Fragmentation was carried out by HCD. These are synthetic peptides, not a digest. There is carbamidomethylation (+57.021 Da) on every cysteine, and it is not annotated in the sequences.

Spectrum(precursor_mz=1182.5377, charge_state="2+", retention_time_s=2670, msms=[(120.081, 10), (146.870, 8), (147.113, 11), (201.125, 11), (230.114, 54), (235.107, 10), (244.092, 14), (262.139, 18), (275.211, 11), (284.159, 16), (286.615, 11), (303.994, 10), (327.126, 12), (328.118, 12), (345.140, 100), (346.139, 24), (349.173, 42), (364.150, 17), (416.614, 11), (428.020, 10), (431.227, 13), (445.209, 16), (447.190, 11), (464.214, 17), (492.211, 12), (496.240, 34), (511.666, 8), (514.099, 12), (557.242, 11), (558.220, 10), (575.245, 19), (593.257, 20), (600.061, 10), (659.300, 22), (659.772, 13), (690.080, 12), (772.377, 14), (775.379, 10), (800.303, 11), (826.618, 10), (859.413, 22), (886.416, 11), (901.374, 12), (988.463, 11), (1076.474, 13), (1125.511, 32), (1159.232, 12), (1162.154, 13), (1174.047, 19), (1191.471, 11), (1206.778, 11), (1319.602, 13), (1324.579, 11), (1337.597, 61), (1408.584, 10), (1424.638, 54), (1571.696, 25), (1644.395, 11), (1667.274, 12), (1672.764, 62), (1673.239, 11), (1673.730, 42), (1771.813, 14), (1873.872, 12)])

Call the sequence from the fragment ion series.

A precursor at m/z 1182.5377 with charge 2+ means a neutral mass of 2363.061 Da.

We read the y series from the C-terminus, starting from water plus a proton (19.018):
y1 147.113: +128.095 = K
y2 262.139: +115.026 = D
y3 349.173: +87.034 = S
y4 496.240: +147.067 = F
y5 659.300: +163.060 = Y
y6 772.377: +113.077 = L/I
y7 859.413: +87.036 = S
y8 988.463: +129.050 = E
y9 1125.511: +137.048 = H
y11 1337.597: +212.086 = a gap (could be D + P, in either order)
y12 1424.638: +87.041 = S
y13 1571.696: +147.058 = F
y15 1771.813: +200.117 = a gap (could be L/I + S, or T + V, in either order)
Step from the final y ion to the whole peptide (MH+): 592.26 = a gap that this step does not resolve

Starting from a proton (1.007), the b series reads from the N-terminus:
b2 230.114: +229.107 = a gap (could be Q + T, in either order)
b3 345.140: +115.026 = D
b4 492.211: +147.071 = F
b5 593.257: +101.046 = T

Reading, N- to C-terminus: <gap 229.107>DFT<gap 200.117>FS<gap 212.086>HESLYFSDK (unresolved stretches are given as masses). Leu and Ile weigh the same, so both are written L.

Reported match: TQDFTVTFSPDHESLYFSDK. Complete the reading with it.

TQ accounts for the 229.107 gap (calc. 229.106).
VT accounts for the 200.117 gap (calc. 200.116).
PD accounts for the 212.086 gap (calc. 212.080).
The whole peptide comes to 2363.059 Da, against 2363.061 measured.

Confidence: 99%
Peak labels: 345.14 [b3]; 1672.76 [y14]; 1337.60 [y11]; 1424.64 [y12]; 230.11 [b2]; 349.17 [y3]; 496.24 [y4]; 1125.51 [y9]; 1571.70 [y13]; 346.14 [internal-DFT-H2O]; 659.30 [y5]; 859.41 [y7]; 593.26 [b5]; 1174.05 [prec-NH3 2+]; 575.25 [b5-H2O]; 262.14 [y2]; 464.21 [a4]; 364.15 [internal-DFT]; 1771.81 [y15]; 244.09 [internal-QD]; 772.38 [y6]; 1319.60 [y11-H2O]; 327.13 [b3-H2O]; 328.12 [b3-NH3]; 492.21 [b4]; 147.11 [y1]; 201.13 [internal-TV]; 447.19 [internal-FSPD]; 988.46 [y8]; 886.42 [y15 2+]; 235.11 [internal-FS]; 120.08 [imm. F]